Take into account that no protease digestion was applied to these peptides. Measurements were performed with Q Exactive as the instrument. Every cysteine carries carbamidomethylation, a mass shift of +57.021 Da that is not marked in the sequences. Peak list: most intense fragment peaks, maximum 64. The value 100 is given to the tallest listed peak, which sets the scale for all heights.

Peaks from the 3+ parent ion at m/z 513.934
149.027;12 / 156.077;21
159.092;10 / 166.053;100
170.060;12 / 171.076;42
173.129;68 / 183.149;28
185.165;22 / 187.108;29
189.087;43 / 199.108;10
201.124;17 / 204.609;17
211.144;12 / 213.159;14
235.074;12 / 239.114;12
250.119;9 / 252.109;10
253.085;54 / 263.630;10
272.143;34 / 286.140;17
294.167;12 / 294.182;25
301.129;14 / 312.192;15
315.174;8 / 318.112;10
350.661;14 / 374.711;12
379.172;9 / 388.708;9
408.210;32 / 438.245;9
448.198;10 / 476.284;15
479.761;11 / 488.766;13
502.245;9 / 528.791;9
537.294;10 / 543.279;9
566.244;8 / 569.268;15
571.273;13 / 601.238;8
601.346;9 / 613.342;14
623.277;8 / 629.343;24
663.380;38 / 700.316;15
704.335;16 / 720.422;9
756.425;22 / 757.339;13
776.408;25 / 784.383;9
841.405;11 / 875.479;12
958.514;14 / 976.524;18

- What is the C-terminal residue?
  Methionine, M.

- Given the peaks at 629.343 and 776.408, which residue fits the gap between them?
  The gap amounts to 147.065; the matching residue is phenylalanine (F) at residue mass 147.068.

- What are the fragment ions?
  166.053 -> y1 | 253.085 -> y2 | 201.124 -> b2 | 629.343 -> b5 | 315.174 -> b5^2 | 776.408 -> b6 | 388.708 -> b6^2 | 875.479 -> b7 | 438.245 -> b7^2 | 976.524 -> b8 | 488.766 -> b8^2 | 537.294 -> b9^2 | 189.087 -> y2-64 | 235.074 -> y2-18 | 312.192 -> b3-17 | 958.514 -> b8-18 | 479.761 -> b8-18^2 | 173.129 -> a2 | 601.346 -> a5 | 448.198 -> internal-YHF

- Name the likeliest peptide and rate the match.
  SLKYHFVTPLTSM(+15.99)
Reliability: confident, 99%

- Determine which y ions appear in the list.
  y1 and y2.